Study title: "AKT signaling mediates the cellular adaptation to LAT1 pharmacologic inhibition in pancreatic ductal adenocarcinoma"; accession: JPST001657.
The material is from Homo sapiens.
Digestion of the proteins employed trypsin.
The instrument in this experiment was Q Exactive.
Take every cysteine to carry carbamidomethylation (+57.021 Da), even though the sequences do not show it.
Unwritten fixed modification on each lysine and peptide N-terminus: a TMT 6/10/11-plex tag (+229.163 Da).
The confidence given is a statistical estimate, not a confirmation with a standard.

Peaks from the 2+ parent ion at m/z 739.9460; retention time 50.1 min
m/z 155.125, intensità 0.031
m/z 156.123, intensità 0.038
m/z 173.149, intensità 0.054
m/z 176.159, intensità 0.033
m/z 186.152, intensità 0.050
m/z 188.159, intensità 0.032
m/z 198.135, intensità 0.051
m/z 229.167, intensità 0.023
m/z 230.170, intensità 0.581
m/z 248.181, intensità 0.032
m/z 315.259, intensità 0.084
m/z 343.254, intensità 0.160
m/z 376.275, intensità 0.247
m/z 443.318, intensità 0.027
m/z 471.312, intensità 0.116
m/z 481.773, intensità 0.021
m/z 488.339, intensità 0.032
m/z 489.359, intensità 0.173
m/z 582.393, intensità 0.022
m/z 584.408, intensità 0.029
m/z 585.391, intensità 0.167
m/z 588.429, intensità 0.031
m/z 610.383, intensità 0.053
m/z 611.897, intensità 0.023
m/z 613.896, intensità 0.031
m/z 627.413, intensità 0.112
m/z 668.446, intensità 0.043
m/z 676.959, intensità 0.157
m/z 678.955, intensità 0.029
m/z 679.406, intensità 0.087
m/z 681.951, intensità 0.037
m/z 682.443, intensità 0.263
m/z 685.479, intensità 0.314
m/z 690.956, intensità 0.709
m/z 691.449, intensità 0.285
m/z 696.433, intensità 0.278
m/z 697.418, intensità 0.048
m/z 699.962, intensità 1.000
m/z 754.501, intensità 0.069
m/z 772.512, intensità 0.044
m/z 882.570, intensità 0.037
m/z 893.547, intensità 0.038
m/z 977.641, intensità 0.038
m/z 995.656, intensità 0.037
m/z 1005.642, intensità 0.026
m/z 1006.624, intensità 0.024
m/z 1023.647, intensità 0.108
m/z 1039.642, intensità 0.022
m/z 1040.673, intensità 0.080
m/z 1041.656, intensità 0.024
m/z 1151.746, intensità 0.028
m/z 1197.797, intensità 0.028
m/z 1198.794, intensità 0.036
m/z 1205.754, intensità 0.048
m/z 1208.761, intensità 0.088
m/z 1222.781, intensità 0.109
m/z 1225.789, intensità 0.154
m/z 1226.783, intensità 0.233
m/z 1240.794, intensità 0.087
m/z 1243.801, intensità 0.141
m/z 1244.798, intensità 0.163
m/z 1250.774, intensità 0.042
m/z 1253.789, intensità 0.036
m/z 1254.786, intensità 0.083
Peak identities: 376.275 = y1, 489.359 = y2, 588.429 = y3, 685.479 = y4, 343.254 = b1, 471.312 = b2, 627.413 = b3, 754.501 = y5-H3PO4, 610.383 = b3-NH3, 696.433 = b4-H3PO4, 1005.642 = b7-H3PO4, 315.259 = a1, 443.318 = a2, 690.956 = precursor-H3PO4^2+, 230.170 = tag ion
Rank 1: LQRS[Phospho]PVLK [99%]
Mods: phosphorylation on S4
Precursor error: -0.9 ppm
Share of listed intensity explained: 41%
Observed mass: 1477.877 Da